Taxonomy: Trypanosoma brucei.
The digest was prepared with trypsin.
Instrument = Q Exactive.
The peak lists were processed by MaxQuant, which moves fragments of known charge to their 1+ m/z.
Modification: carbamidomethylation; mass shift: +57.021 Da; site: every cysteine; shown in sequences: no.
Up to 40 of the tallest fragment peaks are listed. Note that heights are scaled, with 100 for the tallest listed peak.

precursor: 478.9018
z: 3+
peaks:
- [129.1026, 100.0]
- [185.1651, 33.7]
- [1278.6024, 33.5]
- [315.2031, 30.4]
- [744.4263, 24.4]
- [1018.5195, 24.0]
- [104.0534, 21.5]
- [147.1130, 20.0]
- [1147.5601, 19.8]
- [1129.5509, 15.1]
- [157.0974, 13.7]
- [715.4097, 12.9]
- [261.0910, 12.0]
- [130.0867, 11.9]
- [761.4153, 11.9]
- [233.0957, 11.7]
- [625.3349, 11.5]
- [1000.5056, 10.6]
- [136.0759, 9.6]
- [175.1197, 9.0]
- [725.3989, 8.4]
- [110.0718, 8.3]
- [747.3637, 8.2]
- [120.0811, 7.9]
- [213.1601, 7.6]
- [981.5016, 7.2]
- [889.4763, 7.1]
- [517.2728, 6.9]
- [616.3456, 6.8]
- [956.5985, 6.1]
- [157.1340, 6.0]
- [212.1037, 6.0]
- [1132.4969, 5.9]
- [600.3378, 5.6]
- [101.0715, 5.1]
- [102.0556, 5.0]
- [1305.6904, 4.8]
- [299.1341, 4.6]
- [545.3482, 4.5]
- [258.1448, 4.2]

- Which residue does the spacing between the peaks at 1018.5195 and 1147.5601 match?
  The gap comes to 129.0406. The residue that fits is glutamate (E), residue mass 129.0426.

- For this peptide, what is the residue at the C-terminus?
  Lysine (K)

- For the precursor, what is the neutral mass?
  1433.684 Da, from (m/z − 1.00728) × 3.

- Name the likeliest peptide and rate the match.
  GVMEEQTDRLEK
Confidence: confident, 99%
Could also be: -

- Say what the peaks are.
  129.1026 (a(2)) | 1278.6024 (y(10)) | 1018.5195 (y(8)) | 104.0534 (imm. M) | 147.1130 (y(1)) | 1147.5601 (y(9)) | 1129.5509 (y(9)-H2O) | 157.0974 (b(2)) | 261.0910 (ME internal) | 130.0867 (y(1)-NH3) | 761.4153 (y(6)) | 233.0957 (ME-CO internal) | 1000.5056 (y(8)-H2O) | 889.4763 (y(7)) | 101.0715 (imm. Q) | 102.0556 (imm. E) | 258.1448 (y(2)-H2O)

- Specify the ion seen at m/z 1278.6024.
  The peak at m/z 1278.6024 belongs to y(10), i.e. the last 10 residues (MEEQTDRLEK), charge 1+.

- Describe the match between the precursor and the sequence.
  The theoretical m/z is 478.9013, which gives an error of +1.1 ppm.

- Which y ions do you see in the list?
  y1, y6, y7, y8, y9 and y10.